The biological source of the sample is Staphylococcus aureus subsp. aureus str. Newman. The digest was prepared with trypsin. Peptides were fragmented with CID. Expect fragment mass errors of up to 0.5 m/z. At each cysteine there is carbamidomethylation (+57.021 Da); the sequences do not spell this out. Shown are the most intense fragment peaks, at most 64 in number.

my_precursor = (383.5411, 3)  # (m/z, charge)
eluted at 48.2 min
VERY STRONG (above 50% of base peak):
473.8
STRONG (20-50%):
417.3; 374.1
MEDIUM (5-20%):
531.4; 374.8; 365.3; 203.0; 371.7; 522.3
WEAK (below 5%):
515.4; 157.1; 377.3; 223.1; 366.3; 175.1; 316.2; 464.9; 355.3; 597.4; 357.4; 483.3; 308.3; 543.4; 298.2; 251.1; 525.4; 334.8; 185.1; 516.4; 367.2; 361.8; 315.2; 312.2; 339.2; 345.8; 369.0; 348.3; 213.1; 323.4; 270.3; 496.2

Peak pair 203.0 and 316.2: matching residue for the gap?
A difference of 113.2 is observed; it matches leucine or isoleucine (L/I), residue mass 113.1.

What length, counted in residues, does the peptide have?
10 residues long.

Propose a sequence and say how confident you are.
SDLSMAQLRK - very strong

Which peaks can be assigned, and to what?
y6++ = 374.1 | y7++ = 417.3 | y8++ = 473.8 | y9++ = 531.4 | b2 = 203.0 | b3 = 316.2 | y8-H2O++ = 464.9 | y9-H2O++ = 522.3 | a2 = 175.1

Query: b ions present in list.
b2 and b3.

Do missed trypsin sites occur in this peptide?
1, C-terminal to R9.

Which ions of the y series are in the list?
y6, y7, y8 and y9.